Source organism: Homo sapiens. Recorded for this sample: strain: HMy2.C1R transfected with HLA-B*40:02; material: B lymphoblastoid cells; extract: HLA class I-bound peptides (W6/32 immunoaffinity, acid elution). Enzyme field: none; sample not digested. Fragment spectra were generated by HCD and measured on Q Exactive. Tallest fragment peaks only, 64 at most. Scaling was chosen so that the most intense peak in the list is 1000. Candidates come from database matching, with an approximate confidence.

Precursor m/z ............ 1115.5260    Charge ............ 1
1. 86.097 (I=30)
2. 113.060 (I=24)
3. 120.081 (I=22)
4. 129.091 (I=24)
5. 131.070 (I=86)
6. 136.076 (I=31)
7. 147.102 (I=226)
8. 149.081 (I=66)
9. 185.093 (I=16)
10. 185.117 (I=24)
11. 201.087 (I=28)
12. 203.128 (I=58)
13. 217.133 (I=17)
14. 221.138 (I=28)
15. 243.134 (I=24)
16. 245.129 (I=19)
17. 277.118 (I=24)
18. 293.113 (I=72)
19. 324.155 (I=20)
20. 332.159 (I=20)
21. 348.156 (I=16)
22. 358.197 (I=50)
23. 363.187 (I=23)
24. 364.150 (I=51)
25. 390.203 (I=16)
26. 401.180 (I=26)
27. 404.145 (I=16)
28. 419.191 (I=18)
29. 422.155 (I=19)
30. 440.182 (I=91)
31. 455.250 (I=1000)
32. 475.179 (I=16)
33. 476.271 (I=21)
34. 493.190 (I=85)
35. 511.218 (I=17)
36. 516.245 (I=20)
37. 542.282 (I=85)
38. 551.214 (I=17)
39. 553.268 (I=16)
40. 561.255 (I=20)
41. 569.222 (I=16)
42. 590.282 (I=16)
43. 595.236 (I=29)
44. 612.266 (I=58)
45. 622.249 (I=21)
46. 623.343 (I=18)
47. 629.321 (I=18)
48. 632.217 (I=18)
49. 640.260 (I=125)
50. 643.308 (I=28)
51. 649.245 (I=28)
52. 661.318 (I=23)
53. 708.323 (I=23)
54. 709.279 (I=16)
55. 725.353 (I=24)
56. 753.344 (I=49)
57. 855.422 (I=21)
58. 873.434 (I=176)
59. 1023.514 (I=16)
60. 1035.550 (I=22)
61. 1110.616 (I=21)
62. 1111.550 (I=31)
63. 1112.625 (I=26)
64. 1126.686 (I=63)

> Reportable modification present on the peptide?
The answer is no.

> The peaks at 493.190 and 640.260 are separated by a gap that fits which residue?
Measured gap 147.070 versus residue mass 147.068: a match to phenylalanine (F).

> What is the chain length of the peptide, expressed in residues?
Its length is 10 residues.

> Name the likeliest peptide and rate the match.
AEYEFISSGL
Match probability: 99%

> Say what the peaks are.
[(86.097, "imm. L/I"), (120.081, "imm. F"), (136.076, "imm. Y"), (201.087, "b2"), (363.187, "y4"), (364.150, "b3"), (476.271, "y5"), (493.190, "b4"), (612.266, "a5"), (622.249, "b5-H2O"), (623.343, "y6"), (640.260, "b5"), (725.353, "a6"), (753.344, "b6")]
Apparently also in the isolation window: IEPFSSPPEL/1 at m/z 1115.56, with b2 243.134, y3 358.197, y4 455.250, y5 542.282, b6 661.318, b8 855.422, y8 873.434